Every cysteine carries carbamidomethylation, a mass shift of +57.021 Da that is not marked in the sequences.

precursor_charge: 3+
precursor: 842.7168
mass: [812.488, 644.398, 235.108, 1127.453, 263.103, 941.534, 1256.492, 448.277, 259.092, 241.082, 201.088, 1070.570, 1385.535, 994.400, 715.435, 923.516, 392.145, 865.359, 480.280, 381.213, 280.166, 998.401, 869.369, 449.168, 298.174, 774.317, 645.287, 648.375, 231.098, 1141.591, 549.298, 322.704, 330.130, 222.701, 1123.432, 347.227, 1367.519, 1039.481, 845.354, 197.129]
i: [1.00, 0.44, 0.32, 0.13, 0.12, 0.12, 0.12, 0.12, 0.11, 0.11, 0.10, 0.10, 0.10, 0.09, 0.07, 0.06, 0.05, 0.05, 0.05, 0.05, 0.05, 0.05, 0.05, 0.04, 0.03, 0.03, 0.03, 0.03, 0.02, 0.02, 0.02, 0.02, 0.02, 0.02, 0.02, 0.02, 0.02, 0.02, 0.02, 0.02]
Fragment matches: y3 +TVK (347.227), y4 +T (448.277), y6 +PV (644.398), y6++ (322.704), y7 +A (715.435), y8 +P (812.488), y9 +E (941.534), y10 +E (1070.570), y11 +A (1141.591), y18++ (1039.481), b2 +DF (263.103), b3 +E (392.145), b4 +G (449.168), b7 +YKE (869.369), b8 +E (998.401), b9 +E (1127.453), b10 +E (1256.492), b11 +E (1385.535), y9-H2O (923.516), b11-H2O (1367.519), a2 (235.108), internal PV (197.129), internal EA (201.088), internal EE-CO (231.098), internal EE-H2O (241.082), internal EE (259.092), internal PVT-H2O (280.166), internal PVT (298.174), internal EEA (330.130)
Top hit: DFEGYKEEEEEAEEPAPVTTVK
Confidence: 99%
Modified residues: none; Calculated monoisotopic mass: 2525.1333 Da; Intensity explained: 89%; Bond coverage: 15 of 21; Measured neutral mass: 2525.129 Da; Order not fixed by the main ion series: D1-F2, Y5-E7, P17-V18, T20-K22

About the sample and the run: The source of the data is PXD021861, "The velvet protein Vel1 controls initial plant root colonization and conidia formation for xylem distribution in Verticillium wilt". Material from Verticillium dahliae JR2 was analysed. Sample details: strain: JR2; material: mycelium; medium: potato dextrose medium; time: 72 h growth; extract: GFP-Trap affinity pull-down. Protease: trypsin. These spectra were measured on Q Exactive HF. Fragment m/z values are singly charged equivalents where a charge could be assigned, and as recorded otherwise.